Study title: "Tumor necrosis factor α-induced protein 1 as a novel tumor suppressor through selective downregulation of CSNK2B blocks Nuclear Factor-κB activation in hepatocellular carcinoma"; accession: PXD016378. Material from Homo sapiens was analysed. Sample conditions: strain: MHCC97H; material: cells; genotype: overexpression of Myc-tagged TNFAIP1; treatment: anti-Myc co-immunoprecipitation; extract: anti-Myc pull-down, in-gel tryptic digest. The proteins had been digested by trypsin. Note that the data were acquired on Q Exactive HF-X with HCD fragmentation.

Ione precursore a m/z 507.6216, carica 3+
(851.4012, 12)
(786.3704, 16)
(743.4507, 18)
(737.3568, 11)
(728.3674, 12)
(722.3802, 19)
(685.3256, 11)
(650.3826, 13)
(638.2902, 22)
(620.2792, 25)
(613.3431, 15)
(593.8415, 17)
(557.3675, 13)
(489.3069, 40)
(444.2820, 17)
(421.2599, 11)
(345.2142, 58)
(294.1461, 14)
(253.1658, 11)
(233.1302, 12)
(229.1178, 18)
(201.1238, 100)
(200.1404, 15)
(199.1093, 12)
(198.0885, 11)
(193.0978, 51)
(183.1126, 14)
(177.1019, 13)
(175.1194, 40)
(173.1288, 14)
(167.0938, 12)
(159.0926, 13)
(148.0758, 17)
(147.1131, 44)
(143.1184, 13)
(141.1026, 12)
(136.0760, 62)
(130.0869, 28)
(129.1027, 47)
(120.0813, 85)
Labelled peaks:
147.1131: y_1 +K
345.2142: y_3 +PT
444.2820: y_4 +V
557.3675: y_5 +I
638.2902: b_6
737.3568: b_7 +V
851.4012: b_8 +N
129.1027: y_1-H2O
130.0869: y_1-NH3
620.2792: b_6-H2O
Call: EH(cam)GGSIVNIIVPTK - tentative / (cam)-EHGGSIVNIIVPTK - doubtful / E(cam)HGGSIVNIIVPTK - doubtful